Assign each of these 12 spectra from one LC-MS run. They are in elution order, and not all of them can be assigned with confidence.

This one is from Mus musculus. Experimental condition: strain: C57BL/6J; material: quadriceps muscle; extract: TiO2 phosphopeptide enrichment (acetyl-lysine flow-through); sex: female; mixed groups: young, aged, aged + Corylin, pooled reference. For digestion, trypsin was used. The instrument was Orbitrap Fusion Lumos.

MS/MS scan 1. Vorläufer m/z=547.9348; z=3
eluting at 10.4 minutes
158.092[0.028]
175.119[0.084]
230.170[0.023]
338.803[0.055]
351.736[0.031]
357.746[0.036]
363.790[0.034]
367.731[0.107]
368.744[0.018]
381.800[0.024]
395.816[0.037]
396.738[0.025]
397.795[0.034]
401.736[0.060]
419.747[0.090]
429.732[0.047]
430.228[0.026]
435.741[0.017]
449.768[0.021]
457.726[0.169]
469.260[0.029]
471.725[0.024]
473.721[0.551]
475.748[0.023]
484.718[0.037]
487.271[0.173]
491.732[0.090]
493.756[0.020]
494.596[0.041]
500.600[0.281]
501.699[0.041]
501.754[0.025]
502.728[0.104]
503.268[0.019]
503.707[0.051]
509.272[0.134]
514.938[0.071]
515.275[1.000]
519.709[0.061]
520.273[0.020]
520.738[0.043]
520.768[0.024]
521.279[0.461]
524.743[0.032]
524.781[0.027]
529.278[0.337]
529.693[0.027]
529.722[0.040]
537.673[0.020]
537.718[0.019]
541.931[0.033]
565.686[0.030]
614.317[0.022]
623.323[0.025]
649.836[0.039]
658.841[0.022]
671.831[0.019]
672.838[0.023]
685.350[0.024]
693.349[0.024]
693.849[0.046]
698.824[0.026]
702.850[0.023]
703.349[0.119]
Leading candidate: [TMT6plex]-STS[Phospho]PTRGGGGSAAAR
ID confidence: 55%
Other possibilities: [TMT6plex]-S[Phospho]TSPTRGGGGSAAAR [30%]; [TMT6plex]-ST[Phospho]SPTRGGGGSAAAR [5%]
Observed mass: 1640.783 Da
Explained peaks for the leading candidate:
y1-NH3 158.092
y1 175.119
intact tag 230.170
y10(2+) 430.228
b3-H3PO4 487.271
precursor-H3PO4(3+) 515.275
y12-H2O(2+) 520.273
y12-NH3(2+) 520.768
y12(2+) 529.278
precursor-H2O(3+) 541.931
b12-H3PO4(2+) 614.317
b13-H3PO4(2+) 649.836
b13(2+) 698.824
y9 703.349

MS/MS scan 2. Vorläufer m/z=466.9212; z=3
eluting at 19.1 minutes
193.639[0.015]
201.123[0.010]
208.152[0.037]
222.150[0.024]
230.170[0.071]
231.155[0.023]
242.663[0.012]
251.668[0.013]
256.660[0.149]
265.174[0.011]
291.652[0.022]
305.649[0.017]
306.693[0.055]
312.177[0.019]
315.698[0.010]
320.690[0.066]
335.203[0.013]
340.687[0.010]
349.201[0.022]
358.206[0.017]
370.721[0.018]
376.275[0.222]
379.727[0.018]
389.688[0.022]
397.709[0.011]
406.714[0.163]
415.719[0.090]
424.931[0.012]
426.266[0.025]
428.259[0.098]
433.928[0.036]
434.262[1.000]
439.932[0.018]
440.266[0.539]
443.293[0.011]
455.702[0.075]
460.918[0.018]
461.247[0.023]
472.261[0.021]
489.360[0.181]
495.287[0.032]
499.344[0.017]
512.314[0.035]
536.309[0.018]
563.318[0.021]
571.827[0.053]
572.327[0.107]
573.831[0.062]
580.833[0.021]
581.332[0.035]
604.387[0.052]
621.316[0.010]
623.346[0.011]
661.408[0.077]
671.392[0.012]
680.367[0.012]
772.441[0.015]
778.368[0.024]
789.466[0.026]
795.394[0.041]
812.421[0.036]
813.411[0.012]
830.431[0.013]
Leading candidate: [TMT6plex]-RGS[Phospho]QGDIK[TMT6plex]
ID confidence: 99%
Elemental formula: C50[13C]8H102N15[15N]2O20P
Theoretical neutral mass: 1397.7434 Da
Precursor mass error: -1.1 ppm
Observed mass: 1397.742 Da
Explained peaks:
b1(2+) 193.639
b2(2+) 222.150
intact tag 230.170
b3-H3PO4(2+) 256.660
b3(2+) 305.649
b4-H3PO4(2+) 320.690
b5-H3PO4(2+) 349.201
y1 376.275
b6-H3PO4(2+) 406.714
b2-NH3 426.266
precursor-H3PO4(3+) 434.262
b2 443.293
b6(2+) 455.702
precursor-H2O(3+) 460.918
precursor-NH3(3+) 461.247
y2 489.360
b3-H3PO4 512.314
y3 604.387
y4 661.408
y5-NH3 772.441
y5 789.466
b6-H3PO4 812.421

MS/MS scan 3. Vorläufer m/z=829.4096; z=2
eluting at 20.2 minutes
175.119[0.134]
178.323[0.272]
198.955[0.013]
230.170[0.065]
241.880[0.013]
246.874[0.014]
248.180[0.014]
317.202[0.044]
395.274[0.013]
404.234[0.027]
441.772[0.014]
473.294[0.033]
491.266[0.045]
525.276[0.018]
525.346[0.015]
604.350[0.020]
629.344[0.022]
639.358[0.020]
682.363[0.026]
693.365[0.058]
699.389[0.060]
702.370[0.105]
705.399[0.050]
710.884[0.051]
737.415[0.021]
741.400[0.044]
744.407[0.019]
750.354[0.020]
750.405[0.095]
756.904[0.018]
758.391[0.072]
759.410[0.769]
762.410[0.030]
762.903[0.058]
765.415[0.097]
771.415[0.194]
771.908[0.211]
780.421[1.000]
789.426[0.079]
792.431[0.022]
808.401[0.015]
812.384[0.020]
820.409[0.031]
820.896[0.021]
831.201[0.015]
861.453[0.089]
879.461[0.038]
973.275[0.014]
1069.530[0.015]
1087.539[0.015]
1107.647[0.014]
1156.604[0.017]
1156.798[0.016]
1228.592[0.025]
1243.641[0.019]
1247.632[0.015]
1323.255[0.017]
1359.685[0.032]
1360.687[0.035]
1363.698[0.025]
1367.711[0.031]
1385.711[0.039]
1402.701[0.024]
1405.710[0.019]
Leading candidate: [TMT6plex]-SSSLTSS[Phospho]PEAARR
ID confidence: 98%
Elemental formula: C61[13C]4H114N20[15N]O27P
Theoretical neutral mass: 1656.8035 Da
Precursor mass error: +0.7 ppm
Observed mass: 1656.805 Da
Explained peaks:
y1 175.119
intact tag 230.170
b1 317.202
b2 404.234
y4 473.294
b3 491.266
int(PEAAR) 525.276
b4 604.350
y6-NH3 682.363
b12-H3PO4(2+) 693.365
y6 699.389
b5 705.399
precursor-H3PO4(2+) 780.421
b6 792.431
precursor-H2O(2+) 820.409
precursor-NH3(2+) 820.896
b7-H3PO4 861.453
b9-H3PO4 1087.539
y11-H3PO4 1156.604
y12-H3PO4 1243.641
b12-H3PO4 1385.711

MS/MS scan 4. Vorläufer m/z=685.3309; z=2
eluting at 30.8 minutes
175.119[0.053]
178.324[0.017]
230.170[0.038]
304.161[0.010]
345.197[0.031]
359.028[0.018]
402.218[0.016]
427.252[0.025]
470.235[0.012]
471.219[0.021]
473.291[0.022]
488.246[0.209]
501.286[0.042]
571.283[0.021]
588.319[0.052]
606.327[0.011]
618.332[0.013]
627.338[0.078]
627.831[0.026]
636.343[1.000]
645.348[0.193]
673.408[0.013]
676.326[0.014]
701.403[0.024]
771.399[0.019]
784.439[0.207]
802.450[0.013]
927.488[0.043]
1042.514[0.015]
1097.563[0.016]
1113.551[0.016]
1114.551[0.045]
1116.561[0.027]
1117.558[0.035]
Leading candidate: [TMT6plex]-DGVSIT[Phospho]PSER
ID confidence: 98%
Elemental formula: C51[13C]4H94N14[15N]O23P
Theoretical neutral mass: 1368.6489 Da
Precursor mass error: -1.2 ppm
Observed mass: 1368.647 Da
Explained peaks:
y1 175.119
intact tag 230.170
y2 304.161
b1 345.197
b2 402.218
y4-H2O 470.235
y4-NH3 471.219
a3 473.291
y4 488.246
b3 501.286
y5-H3PO4 571.283
b4 588.319
precursor-H3PO4(2+) 636.343
a5 673.408
precursor-H2O(2+) 676.326
b5 701.403
y7-H3PO4 771.399
b6-H3PO4 784.439
y9-H3PO4 927.488
b9-H3PO4 1097.563

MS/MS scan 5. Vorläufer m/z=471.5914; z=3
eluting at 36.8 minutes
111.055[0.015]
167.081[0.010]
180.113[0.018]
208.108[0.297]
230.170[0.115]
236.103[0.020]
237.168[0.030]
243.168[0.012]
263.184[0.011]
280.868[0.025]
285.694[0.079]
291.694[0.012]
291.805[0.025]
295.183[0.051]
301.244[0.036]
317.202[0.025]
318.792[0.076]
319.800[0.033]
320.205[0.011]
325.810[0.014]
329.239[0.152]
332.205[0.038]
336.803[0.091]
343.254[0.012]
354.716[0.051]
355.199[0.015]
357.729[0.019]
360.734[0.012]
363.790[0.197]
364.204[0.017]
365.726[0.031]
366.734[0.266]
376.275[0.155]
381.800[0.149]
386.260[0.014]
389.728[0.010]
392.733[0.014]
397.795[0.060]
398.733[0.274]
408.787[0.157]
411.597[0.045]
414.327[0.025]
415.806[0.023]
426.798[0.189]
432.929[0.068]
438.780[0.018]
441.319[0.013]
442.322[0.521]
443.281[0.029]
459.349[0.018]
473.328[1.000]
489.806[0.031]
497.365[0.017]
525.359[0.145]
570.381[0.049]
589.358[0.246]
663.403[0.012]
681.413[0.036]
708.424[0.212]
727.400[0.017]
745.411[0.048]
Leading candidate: [TMT6plex]-VLM[Oxidation]SS[Phospho]PPK[TMT6plex]
ID confidence: 95%
Elemental formula: C54[13C]8H108N11[15N]2O19PS
Theoretical neutral mass: 1411.7552 Da
Precursor mass error: -2.0 ppm
Observed mass: 1411.752 Da
Explained peaks:
intact tag 230.170
y2(2+) 237.168
y3(2+) 285.694
a1 301.244
y4-H3PO4(2+) 320.205
b1 329.239
y1 376.275
a2 414.327
b2 442.322
y2 473.328
b3-CH4SO 525.359
y3 570.381
b3 589.358
b5-H3PO4 745.411

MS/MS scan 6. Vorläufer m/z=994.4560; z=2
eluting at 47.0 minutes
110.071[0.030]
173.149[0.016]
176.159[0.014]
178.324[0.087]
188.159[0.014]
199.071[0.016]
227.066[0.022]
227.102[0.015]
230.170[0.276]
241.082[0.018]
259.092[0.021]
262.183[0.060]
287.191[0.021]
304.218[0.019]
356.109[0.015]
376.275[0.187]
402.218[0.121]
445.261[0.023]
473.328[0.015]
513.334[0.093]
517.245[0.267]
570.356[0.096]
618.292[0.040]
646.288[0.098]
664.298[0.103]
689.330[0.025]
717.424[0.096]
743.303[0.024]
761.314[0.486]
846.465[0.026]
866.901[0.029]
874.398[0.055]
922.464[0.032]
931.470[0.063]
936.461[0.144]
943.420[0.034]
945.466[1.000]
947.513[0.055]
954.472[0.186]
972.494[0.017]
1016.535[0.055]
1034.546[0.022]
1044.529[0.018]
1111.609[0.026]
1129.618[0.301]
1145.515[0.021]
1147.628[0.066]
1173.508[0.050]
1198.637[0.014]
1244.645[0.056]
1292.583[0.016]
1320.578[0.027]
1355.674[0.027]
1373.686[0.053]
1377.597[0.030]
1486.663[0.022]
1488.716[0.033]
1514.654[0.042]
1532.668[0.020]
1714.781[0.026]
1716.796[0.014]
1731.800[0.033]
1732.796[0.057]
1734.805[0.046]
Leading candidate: [TMT6plex]-GDDEDIS[Phospho]TEFGHK[TMT6plex]
ID confidence: 98%
Elemental formula: C76[13C]8H129N18[15N]2O33P
Theoretical neutral mass: 1986.8978 Da
Precursor mass error: -0.2 ppm
Observed mass: 1986.897 Da
Explained peaks:
immonium H 110.071
intact tag 230.170
b1 287.191
y1 376.275
b2 402.218
y2 513.334
b3 517.245
y3 570.356
a4 618.292
b4 646.288
y4 717.424
b5-H2O 743.303
b5 761.314
y5 846.465
b6 874.398
b7-H3PO4 943.420
precursor-H3PO4(2+) 945.466
y6 947.513
y7-H3PO4 1016.535
y8-H3PO4 1129.618
b9-H3PO4 1173.508
y9-H3PO4 1244.645
b10-H3PO4 1320.578
y10-H3PO4 1373.686
b11-H3PO4 1377.597
y11-H3PO4 1488.716
b12-H3PO4 1514.654

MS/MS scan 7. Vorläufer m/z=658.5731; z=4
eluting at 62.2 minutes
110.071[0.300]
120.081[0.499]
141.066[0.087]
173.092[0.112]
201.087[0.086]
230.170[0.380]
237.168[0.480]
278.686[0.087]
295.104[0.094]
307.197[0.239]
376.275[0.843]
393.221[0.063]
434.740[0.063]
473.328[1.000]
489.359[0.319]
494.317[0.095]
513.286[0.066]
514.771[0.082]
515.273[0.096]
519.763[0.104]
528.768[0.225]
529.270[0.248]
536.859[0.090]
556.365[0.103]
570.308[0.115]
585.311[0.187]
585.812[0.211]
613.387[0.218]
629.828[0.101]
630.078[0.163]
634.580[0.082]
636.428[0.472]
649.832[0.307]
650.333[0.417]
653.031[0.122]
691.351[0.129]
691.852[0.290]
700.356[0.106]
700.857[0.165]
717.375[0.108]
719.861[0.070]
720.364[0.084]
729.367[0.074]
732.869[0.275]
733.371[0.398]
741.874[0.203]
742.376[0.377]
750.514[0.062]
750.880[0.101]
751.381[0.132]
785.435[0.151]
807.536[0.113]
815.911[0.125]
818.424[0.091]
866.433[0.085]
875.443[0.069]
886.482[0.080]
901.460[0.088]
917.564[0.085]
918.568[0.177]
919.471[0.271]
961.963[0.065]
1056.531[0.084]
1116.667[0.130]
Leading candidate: [TMT6plex]-GPEGFTTHLETTFTGDGT[Phospho]PK[TMT6plex]
ID confidence: 99%
Elemental formula: C108[13C]8H178N25[15N]2O40P
Theoretical neutral mass: 2630.2671 Da
Precursor mass error: -1.4 ppm
Observed mass: 2630.263 Da
Explained peaks:
immonium H 110.071
immonium F 120.081
intact tag 230.170
y2(2+) 237.168
y3-H3PO4(2+) 278.686
y4-H3PO4(2+) 307.197
y1 376.275
y6-H3PO4(2+) 393.221
y2 473.328
b3 513.286
b8-H2O(2+) 519.763
b8(2+) 528.768
b8(2+)+i 529.270
y3-H3PO4 556.365
b4 570.308
b9(2+) 585.311
b9(2+)+i 585.812
y4-H3PO4 613.387
b10(2+) 649.832
b10(2+)+i 650.333
b11-H2O(2+) 691.351
b11(2+) 700.356
b11(2+)+i 700.857
b5 717.375
b12-H2O(2+) 741.874
b12(2+) 750.880
b12(2+)+i 751.381
y6-H3PO4 785.435
b6 818.424
y7-H3PO4 886.482
b7-H2O 901.460
b7 919.471
b8 1056.531

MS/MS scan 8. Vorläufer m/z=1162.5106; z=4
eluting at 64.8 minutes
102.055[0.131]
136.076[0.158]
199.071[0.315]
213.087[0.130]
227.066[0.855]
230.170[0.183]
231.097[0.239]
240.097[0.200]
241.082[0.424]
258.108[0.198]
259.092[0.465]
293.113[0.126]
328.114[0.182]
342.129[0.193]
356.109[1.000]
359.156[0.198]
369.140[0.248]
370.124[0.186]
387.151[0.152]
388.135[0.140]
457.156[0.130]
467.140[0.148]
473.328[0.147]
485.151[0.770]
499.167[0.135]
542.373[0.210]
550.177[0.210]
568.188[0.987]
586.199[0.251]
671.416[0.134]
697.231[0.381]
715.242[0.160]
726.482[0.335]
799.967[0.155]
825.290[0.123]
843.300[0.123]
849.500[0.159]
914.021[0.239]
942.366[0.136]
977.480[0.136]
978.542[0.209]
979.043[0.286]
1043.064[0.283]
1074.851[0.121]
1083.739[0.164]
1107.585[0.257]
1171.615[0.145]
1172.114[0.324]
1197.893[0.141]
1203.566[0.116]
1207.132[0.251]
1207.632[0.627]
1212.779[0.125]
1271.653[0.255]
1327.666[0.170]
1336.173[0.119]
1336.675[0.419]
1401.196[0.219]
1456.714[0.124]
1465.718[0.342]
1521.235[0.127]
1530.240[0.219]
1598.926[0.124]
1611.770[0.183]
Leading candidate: [Acetyl]-S[Phospho]DEETEQVEEQYEEEEEAQEEEEVQEEEK[TMT6plex]PRPK[TMT6plex]
ID confidence: 99%
Elemental formula: C184[13C]8H295N44[15N]2O85P
Theoretical neutral mass: 4646.0122 Da
Precursor mass error: +0.2 ppm
Observed mass: 4646.013 Da
Explained peaks:
immonium E 102.055
immonium Y 136.076
int(ET-H2O) 213.087
b2-H3PO4 227.066
intact tag 230.170
int(ET) 231.097
int(EQ-H2O) 240.097
int(EE-H2O) 241.082
int(EQ) 258.108
int(EE) 259.092
int(YE) 293.113
b3-H3PO4 356.109
int(TEQ) 359.156
int(EEQ-H2O) 369.140
int(EEE-H2O) 370.124
int(EEQ) 387.151
int(EEE) 388.135
y2 473.328
b4-H3PO4 485.151
y5(2+) 542.373
b5-H3PO4 586.199
y7(2+) 671.416
b6-H3PO4 715.242
y4 726.482
y9(2+) 799.967
b7-H3PO4 843.300
y10(2+) 849.500
y11(2+) 914.021
b8-H3PO4 942.366
y12(2+) 978.542
y12(2+)+i 979.043
y13(2+) 1043.064
y5 1083.739
y14(2+) 1107.585
y15(2+) 1171.615
y15(2+)+i 1172.114
y16(2+) 1207.132
y16(2+)+i 1207.632
y6 1212.779
y17(2+) 1271.653
y18-NH3(2+) 1327.666
y18(2+) 1336.173
y20-NH3(2+) 1456.714
y21-NH3(2+) 1521.235
y9 1598.926

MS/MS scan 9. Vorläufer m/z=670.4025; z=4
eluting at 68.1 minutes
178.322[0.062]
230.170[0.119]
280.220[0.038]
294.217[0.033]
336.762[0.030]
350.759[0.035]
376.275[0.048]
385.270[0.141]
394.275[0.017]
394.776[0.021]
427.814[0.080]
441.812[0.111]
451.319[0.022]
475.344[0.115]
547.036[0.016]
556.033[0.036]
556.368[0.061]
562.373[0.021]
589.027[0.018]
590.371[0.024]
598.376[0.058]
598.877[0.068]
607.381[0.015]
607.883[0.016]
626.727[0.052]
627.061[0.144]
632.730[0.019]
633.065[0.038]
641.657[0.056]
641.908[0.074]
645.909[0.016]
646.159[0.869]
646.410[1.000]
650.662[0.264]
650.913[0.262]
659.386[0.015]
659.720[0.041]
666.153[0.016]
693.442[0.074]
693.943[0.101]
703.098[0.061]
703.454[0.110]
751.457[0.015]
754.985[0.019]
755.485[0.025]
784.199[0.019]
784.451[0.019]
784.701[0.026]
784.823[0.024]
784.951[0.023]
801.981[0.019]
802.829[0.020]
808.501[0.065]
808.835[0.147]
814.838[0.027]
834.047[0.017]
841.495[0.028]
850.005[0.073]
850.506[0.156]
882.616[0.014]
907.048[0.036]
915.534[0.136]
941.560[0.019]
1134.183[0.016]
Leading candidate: [TMT6plex]-K[TMT6plex]LS[Phospho]LPTDLK[TMT6plex]PDLDVK[TMT6plex]
ID confidence: 99%
Elemental formula: C108[13C]16H213N22[15N]4O35P
Theoretical neutral mass: 2677.5842 Da
Precursor mass error: -1.3 ppm
Observed mass: 2677.581 Da
Explained peaks:
intact tag 230.170
b1(2+) 294.217
b2(2+) 350.759
y1 376.275
b3-H3PO4(2+) 385.270
b4-H3PO4(2+) 441.812
y2 475.344
y3 590.371
b7-H3PO4(2+) 598.376
b7-H3PO4(2+)+i 598.877
precursor-H3PO4(4+) 645.909
b11(3+) 659.386
y8(2+) 693.442
y8(2+)+i 693.943
y4 703.454
y11-NH3(2+) 841.495
y11(2+) 850.005
b4-H3PO4 882.616
y6 915.534

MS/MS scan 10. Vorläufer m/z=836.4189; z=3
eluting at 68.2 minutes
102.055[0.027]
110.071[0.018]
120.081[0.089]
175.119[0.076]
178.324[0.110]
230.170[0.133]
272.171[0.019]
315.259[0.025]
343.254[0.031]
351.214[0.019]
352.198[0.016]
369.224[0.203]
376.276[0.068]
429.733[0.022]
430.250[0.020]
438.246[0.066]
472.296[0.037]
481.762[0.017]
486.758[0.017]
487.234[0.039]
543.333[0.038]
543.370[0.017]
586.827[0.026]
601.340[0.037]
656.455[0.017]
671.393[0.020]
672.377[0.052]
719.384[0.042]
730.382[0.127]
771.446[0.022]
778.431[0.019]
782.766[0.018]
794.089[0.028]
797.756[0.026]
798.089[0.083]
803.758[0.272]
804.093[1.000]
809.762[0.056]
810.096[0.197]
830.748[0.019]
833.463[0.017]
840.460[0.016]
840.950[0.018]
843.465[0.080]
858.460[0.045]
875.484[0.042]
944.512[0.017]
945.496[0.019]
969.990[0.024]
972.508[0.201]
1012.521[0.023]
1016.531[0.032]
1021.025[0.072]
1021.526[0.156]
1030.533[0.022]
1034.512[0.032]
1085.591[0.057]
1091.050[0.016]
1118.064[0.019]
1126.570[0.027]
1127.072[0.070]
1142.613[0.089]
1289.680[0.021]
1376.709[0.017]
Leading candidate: [TMT6plex]-LEEELELGFSASPPSRS[Phospho]PPR
ID confidence: 95%
Other possibilities: [TMT6plex]-LEEELELGFSASPPS[Phospho]RSPPR [5%]
Elemental formula: C104[13C]4H173N27[15N]O38P
Theoretical neutral mass: 2506.2308 Da
Precursor mass error: +1.6 ppm
Observed mass: 2506.235 Da
Explained peaks for the leading candidate:
immonium E 102.055
immonium F 120.081
y1 175.119
intact tag 230.170
y2 272.171
a1 315.259
b1 343.254
y3-H2O 351.214
y3-NH3 352.198
y3 369.224
y4-H3PO4 438.246
b2 472.296
y9-H3PO4(2+) 481.762
y8(2+) 487.234
b3 601.340
y14-H3PO4(2+) 719.384
b4 730.382
y7-H3PO4 778.431
precursor-H3PO4(3+) 803.758
precursor-NH3(3+) 830.748
b5 843.465
y8-H3PO4 875.484
a6 944.512
b6 972.508
b17-H3PO4(2+) 1021.025
b17-H3PO4(2+)+i 1021.526
b7 1085.591
b8 1142.613
b9 1289.680
b10 1376.709

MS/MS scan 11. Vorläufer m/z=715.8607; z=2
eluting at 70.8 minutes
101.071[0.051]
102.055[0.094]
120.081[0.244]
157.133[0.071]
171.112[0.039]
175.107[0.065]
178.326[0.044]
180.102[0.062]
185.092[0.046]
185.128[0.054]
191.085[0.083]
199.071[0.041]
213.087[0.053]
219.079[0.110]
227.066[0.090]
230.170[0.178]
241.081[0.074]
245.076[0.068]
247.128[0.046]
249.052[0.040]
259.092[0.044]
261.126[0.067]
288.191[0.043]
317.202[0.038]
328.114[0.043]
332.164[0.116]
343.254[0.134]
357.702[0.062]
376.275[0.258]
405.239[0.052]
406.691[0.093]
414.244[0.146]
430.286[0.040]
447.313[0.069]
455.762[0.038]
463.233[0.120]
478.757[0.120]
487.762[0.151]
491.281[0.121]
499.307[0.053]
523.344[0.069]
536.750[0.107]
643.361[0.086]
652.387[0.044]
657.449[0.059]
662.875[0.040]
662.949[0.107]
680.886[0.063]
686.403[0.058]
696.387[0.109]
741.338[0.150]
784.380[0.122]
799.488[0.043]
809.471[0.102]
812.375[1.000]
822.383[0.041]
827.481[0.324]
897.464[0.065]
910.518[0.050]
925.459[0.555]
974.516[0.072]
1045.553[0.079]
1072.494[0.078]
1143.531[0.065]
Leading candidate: [TMT6plex]-ISS[Phospho]SGALM[Oxidation]ALGV
ID confidence: 70%
Other possibilities: [TMT6plex]-ISSS[Phospho]GALM[Oxidation]ALGV [25%]
Observed mass: 1429.707 Da
Explained peaks for the leading candidate:
int(AL-CO) 157.133
int(LG) 171.112
y2 175.107
int(AL) 185.128
int(M[Oxidation]A-CO) 191.085
int(M[Oxidation]A) 219.079
intact tag 230.170
int(LM[Oxidation]) 261.126
y3 288.191
int(ALM[Oxidation]) 332.164
b1 343.254
b2 430.286
b3-H3PO4 499.307
b5-H3PO4 643.361
b5 741.338
a6 784.380
b6 812.375
b7-H3PO4 827.481
a7 897.464
b7 925.459
b8-H3PO4 974.516
b9-H3PO4 1045.553
b8 1072.494
b9 1143.531

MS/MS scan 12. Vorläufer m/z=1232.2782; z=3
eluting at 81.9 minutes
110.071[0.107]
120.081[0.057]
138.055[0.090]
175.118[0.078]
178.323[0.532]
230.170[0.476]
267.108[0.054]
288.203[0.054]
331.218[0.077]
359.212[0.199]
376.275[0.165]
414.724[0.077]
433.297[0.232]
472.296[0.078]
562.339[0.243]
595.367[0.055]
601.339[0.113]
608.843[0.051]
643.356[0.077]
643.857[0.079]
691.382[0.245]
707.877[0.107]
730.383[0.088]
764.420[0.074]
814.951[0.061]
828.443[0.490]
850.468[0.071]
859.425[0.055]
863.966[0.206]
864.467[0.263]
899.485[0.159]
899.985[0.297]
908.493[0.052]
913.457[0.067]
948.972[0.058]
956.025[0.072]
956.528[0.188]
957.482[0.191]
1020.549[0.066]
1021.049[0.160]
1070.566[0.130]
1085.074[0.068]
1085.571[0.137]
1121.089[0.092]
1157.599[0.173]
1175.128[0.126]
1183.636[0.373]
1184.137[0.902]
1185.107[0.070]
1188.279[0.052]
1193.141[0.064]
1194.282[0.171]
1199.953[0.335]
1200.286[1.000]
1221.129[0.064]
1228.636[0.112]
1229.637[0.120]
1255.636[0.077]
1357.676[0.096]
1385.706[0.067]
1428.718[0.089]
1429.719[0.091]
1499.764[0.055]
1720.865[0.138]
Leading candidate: [TMT6plex]-QIDQEK[TMT6plex]S[Phospho]ELQASLEEAEASLEHEEGK[TMT6plex]
ID confidence: 60%
Other possibilities: [TMT6plex]-QIDQEK[TMT6plex]SELQAS[Phospho]LEEAEASLEHEEGK[TMT6plex] [35%]
Observed mass: 3693.813 Da
Explained peaks for the leading candidate:
immonium H 110.071
intact tag 230.170
y1 376.275
y5(2+) 414.724
y2 433.297
y3 562.339
y4 691.382
y5 828.443
b12-H3PO4(2+) 899.485
b12-H3PO4(2+)+i 899.985
b13-H3PO4(2+) 956.025
y6 957.482
b14-H3PO4(2+) 1020.549
b14-H3PO4(2+)+i 1021.049
y7 1070.566
b15-H3PO4(2+) 1085.074
b15-H3PO4(2+)+i 1085.571
y8 1157.599
b17-H3PO4(2+) 1185.107
y9 1228.636
y9+i 1229.637
y10 1357.676
y11 1428.718
y11+i 1429.719
b10-NH3 1720.865